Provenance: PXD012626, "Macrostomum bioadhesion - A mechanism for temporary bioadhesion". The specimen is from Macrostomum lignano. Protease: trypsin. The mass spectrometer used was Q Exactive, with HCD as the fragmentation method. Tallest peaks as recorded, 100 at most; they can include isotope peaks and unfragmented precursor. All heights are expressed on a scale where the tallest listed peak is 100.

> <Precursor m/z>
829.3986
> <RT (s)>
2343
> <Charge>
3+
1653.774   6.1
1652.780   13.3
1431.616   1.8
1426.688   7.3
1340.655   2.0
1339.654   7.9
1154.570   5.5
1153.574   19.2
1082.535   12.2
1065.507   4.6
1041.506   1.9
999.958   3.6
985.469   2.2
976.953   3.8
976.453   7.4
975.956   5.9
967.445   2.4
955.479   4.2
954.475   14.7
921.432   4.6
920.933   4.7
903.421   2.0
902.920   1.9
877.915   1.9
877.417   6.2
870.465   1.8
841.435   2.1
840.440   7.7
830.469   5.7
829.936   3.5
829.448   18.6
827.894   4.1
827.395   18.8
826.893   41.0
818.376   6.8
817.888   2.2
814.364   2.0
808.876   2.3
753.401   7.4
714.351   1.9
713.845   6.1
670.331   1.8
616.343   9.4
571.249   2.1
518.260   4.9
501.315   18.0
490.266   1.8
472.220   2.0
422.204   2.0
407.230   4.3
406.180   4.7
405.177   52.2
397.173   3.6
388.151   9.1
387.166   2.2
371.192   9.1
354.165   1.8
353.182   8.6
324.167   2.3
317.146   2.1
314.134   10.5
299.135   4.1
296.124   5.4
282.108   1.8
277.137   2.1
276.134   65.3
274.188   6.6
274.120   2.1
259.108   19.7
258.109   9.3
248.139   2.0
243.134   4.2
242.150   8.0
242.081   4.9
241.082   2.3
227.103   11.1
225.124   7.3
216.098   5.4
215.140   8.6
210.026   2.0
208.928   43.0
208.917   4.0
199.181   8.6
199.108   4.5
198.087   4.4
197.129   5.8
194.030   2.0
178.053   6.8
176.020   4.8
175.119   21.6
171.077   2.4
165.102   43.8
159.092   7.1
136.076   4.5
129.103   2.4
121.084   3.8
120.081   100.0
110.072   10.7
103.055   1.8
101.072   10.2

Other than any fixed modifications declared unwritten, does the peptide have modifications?
Nope.

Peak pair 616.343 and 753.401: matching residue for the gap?
The residue mass of histidine (H) is 137.059, which matches the gap of 137.058.

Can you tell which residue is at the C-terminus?
Arginine, symbol R.

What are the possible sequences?
FQEIQSTPESWAQNSHDNIVR, 0.99

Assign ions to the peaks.
mz,ion
101.072,immonium Q
110.072,immonium H
120.081,immonium F
121.084,immonium F+i
159.092,immonium W
175.119,y1
198.087,int(QS-H2O)
199.108,int(TP)
215.140,int(EI-CO)
216.098,int(QS)
225.124,int(EI-H2O)
227.103,int(PE)
242.150,int(IQ)
243.134,int(EI)
248.139,a2
258.109,int(QE)
259.108,b2-NH3
274.120,int(SW)
274.188,y2
276.134,b2
277.137,b2+i
296.124,int(PES-H2O)
299.135,int(QST-H2O)
314.134,int(PES)
317.146,int(QST)
353.182,int(QEI-H2O)
371.192,int(QEI)
387.166,b3-H2O
388.151,b3-NH3
405.177,b3
406.180,b3+i
490.266,a4
501.315,y4
518.260,b4
571.249,int(PESWA)
616.343,y5
670.331,y11^2
713.845,y12^2
714.351,y12^2+i
753.401,y6
817.888,y14-H2O^2
818.376,y14-NH3^2
826.893,y14^2
827.395,y14^2+i
827.894,y14^2+2i
840.440,y7
877.417,y15^2
877.915,y15^2+i
920.933,y16^2
921.432,y16^2+i
954.475,y8
955.479,y8+i
975.956,y17-H2O^2
976.453,y17-H2O^2+i
976.953,y17-H2O^2+2i
1041.506,y18^2
1065.507,y9-NH3
1082.535,y9
1153.574,y10
1154.570,y10+i
1339.654,y11
1340.655,y11+i
1426.688,y12
1652.780,y14
1653.774,y14+i

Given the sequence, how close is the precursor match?
With a calculated m/z of 829.3947, the error comes to +4.7 ppm.

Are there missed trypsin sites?
It has none.

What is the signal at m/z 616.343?
m/z 616.343 is identified as y5, representing the last 5 residues (DNIVR), charge 1+.

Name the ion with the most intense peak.
That's immonium F at m/z 120.081, in other words the immonium ion of phenylalanine.